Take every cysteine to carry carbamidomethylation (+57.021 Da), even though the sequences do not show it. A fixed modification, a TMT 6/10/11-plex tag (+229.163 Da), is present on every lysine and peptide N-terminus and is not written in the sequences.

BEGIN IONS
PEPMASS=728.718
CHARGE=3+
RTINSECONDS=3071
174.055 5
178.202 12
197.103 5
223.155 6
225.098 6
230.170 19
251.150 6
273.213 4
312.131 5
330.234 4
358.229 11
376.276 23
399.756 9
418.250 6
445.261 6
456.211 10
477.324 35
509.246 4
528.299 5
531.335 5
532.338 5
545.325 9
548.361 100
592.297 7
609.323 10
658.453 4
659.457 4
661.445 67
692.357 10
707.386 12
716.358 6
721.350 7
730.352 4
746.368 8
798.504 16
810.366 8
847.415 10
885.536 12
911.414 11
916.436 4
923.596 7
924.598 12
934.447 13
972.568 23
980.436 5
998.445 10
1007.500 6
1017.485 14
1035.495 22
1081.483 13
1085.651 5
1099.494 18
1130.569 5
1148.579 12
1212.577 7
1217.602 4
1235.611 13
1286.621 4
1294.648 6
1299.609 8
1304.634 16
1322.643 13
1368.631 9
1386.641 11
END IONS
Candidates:
#1 QSM(+15.99)W(+31.99)TSTISSHLATK (confidence 90%)
Modified residues: oxidation on M3 and dioxidation on W4; Calculated monoisotopic mass: 2183.1298 Da; Explained intensity: 77%; Bonds covered: 14 of 14; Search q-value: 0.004; Protein's organism: Mus musculus; Residues whose order the peaks leave open: none
Fragment assignments: 376.276 (y(1)); 477.324 (y(2)); 548.361 (y(3)); 661.445 (y(4)); 798.504 (y(5)); 399.756 (y(5)^2); 885.536 (y(6)); 972.568 (y(7)); 1085.651 (y(8)); 358.229 (b(1)); 445.261 (b(2)); 592.297 (b(3)); 810.366 (b(4)); 911.414 (b(5)); 998.445 (b(6)); 1099.494 (b(7)); 1212.577 (b(8)); 1299.609 (b(9)); 1386.641 (b(10)); 531.335 (y(3)-NH3); 528.299 (b(3)-CH4SO); 746.368 (b(4)-CH4SO); 847.415 (b(5)-CH4SO); 934.447 (b(6)-CH4SO); 980.436 (b(6)-H2O); 1035.495 (b(7)-CH4SO); 1081.483 (b(7)-H2O); 1148.579 (b(8)-CH4SO); 1235.611 (b(9)-CH4SO); 1322.643 (b(10)-CH4SO); 1368.631 (b(10)-H2O); 330.234 (a(1)); 707.386 (p-CH4SO^3); 197.103 (internal-SH-CO); 223.155 (internal-HL-CO); 225.098 (internal-SH); 251.150 (internal-HL); 312.131 (internal-SSH); 230.170 (cleaved tag)

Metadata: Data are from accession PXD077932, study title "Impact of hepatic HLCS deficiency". The origin of the sample is Mus musculus. Sample details: run type: fraction series; material: liver; genotype: Hlcs floxed; time: 24 h fasted; tmt mix: eGFP-injected control and iCre-injected Hlcs liver knockout; fraction: 9. Protease: trypsin. Instrument: Orbitrap Fusion Lumos; fragmentation: HCD.